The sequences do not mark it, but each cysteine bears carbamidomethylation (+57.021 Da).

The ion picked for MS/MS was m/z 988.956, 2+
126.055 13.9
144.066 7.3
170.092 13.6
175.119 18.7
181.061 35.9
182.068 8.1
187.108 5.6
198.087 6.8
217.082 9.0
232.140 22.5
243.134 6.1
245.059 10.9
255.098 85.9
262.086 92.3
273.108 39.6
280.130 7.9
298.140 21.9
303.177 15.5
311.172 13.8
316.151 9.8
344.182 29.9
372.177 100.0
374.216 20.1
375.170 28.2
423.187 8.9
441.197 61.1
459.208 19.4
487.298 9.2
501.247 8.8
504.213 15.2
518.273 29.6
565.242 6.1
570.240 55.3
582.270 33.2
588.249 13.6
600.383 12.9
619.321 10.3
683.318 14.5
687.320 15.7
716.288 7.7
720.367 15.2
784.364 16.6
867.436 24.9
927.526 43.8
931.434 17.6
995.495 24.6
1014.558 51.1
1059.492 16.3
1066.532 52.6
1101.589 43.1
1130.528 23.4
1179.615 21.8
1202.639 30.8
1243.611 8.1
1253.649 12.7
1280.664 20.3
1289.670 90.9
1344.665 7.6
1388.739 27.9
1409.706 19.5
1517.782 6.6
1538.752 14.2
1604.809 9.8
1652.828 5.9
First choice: NM[Oxidation]LEETLAQFTTPM[Oxidation]YR [near certain, 99%]
Formula: C85H133N21O29S2; Theoretical neutral mass: 1975.9020 Da; Backbone bonds with an ion: 12 of 15; Neutral mass: 1975.897 Da
Fragment matches: y1 = 175.119 | y4 = 582.270 | y5 = 683.318 | y6 = 784.364 | y7 = 931.434 | y8 = 1059.492 | y9 = 1130.528 | y10 = 1243.611 | y11 = 1344.665 | b2 = 262.086 | b3 = 375.170 | b4 = 504.213 | y4-CH4SO = 518.273 | y4-NH3 = 565.242 | y5-CH4SO = 619.321 | y6-CH4SO = 720.367 | y7-CH4SO = 867.436 | y8-CH4SO = 995.495 | y9-CH4SO = 1066.532 | y10-CH4SO = 1179.615 | y11-CH4SO = 1280.664 | y12-CH4SO = 1409.706 | y13-CH4SO = 1538.752 | b2-CH4SO = 198.087 | b2-NH3 = 245.059 | b3-CH4SO = 311.172 | b6-H2O = 716.288 | internal-ETL = 344.182 | internal-LEE = 372.177

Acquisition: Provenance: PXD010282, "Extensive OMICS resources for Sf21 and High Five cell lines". Organisms in this study: Spodoptera frugiperda and Trichoplusia ni. The sample: strain: Sf21; material: cells; extract: tryptic peptides, high pH reversed-phase prefractionated; method: MaxQuant Andromeda peak list, HCD FTMS. Cleavage enzyme: trypsin. Note that fragments of known charge are reported as if singly charged.